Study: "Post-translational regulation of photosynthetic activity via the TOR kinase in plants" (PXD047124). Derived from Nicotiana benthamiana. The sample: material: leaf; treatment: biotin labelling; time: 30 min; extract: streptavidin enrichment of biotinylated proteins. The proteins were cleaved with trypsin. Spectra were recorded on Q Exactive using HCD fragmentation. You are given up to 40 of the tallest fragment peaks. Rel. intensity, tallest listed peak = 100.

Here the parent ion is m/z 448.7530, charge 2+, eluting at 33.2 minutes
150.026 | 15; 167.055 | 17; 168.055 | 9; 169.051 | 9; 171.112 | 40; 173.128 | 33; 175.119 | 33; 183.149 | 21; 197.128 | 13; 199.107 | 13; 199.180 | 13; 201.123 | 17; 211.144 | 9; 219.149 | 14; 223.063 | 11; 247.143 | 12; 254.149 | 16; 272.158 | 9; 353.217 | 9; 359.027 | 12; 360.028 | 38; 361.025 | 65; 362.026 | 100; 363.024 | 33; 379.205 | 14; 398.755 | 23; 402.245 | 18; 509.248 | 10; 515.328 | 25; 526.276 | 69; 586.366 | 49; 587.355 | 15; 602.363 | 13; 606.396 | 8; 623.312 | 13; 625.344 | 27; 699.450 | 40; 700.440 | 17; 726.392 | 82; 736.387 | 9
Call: AVTVFGFR (prob. 99%)
Modified residues: none; Molecular formula: C43H65N11O10; Share of listed intensity explained: 31%; Backbone bonds with an ion: 5 of 7; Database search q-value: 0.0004; Order not fixed by the main ion series: A1-V2, G6-F7
Identified fragments:
y6	726.392
y4	526.276
b2	171.112
y1	175.119
y5	625.344
b3-H2O	254.149
y3	379.205
y4-NH3	509.248
b3	272.158
b4-H2O	353.217